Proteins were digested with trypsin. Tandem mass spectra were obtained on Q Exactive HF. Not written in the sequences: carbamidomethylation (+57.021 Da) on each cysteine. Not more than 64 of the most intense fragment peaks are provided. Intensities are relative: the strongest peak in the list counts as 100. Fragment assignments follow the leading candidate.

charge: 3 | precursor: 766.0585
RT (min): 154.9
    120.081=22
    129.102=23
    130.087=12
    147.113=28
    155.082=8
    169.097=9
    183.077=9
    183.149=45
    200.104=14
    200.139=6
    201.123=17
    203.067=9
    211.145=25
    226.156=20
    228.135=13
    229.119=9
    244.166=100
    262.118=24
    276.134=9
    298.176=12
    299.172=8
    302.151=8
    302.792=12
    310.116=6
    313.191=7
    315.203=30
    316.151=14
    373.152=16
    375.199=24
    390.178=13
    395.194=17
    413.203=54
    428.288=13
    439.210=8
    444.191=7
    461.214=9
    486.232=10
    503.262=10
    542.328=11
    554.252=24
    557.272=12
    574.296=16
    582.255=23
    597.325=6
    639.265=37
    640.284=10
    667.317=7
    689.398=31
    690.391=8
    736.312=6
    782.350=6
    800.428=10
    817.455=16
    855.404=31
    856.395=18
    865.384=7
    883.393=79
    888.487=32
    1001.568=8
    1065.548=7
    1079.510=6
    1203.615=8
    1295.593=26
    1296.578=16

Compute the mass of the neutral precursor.
(m/z − 1.00728) × 3 = 2295.154 Da.

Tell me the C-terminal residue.
K (lysine).

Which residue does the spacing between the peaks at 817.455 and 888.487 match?
The match is alanine (A): gap 71.032, residue mass 71.037.

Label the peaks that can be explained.
147.113 y1; 244.166 y2; 315.203 y3; 428.288 y4; 542.328 y5; 689.398 y6; 817.455 y7; 888.487 y8; 1001.568 y9; 1203.615 y11; 582.255 b5; 639.265 b6; 736.312 b7; 883.393 b8; 1295.593 b12; 129.102 y1-18; 130.087 y1-17; 226.156 y2-18; 298.176 y3-17; 800.428 y7-17; 865.384 b8-18; 554.252 a5; 855.404 a8; 155.082 int. GP; 169.097 int. AP; 183.149 int. PL-28; 200.104 int. AQ; 200.139 int. NL-28; 201.123 int. LS; 203.067 int. SD; 211.145 int. PL; 228.135 int. NL; 229.119 int. DI; 262.118 int. FN; 276.134 int. QF; 299.172 int. NLA; 302.151 int. GPF; 310.116 int. DHG; 316.151 int. LSD; 375.199 int. FNL; 390.178 int. QFN; 413.203 int. PLSD; 439.210 int. HGPF; 461.214 int. AQFN; 503.262 int. QFNL; 597.325 int. PLSDIA; 120.081 imm(F)

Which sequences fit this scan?
TDIDHGPFPLSDIAQFNLAPK (99%)

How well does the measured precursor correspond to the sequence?
The mass error is +0.1 ppm, as the calculated m/z is 766.0585.

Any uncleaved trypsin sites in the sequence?
The peptide contains none.